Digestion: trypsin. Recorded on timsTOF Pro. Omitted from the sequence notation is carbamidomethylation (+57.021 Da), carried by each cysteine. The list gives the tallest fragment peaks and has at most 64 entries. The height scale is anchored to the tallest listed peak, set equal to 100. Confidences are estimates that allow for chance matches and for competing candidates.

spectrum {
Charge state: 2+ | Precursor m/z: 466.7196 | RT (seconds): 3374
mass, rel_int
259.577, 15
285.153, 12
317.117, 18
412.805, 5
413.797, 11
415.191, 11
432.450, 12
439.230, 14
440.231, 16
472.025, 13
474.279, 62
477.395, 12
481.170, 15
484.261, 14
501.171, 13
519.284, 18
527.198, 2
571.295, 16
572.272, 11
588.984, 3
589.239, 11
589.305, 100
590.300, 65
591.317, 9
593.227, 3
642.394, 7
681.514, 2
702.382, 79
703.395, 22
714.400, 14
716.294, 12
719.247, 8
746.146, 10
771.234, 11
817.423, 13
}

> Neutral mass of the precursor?
931.425 Da, the result of (m/z minus 1.00728) times 2.

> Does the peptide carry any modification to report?
Nope.

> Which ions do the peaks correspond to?
474.279 -> y3; 589.305 -> y4; 702.382 -> y5; 817.423 -> y6; 571.295 -> y4-H2O; 572.272 -> y4-NH3

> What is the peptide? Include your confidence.
DDIDWLR, probability 95%

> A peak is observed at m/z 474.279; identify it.
The annotation at m/z 474.279 is y3, which stands for the last 3 residues (WLR), charge 1+.

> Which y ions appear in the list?
y3, y4, y5 and y6.

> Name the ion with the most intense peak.
The peak at m/z 589.305 is the ion y4, which here means the last 4 residues (DWLR), charge 1+.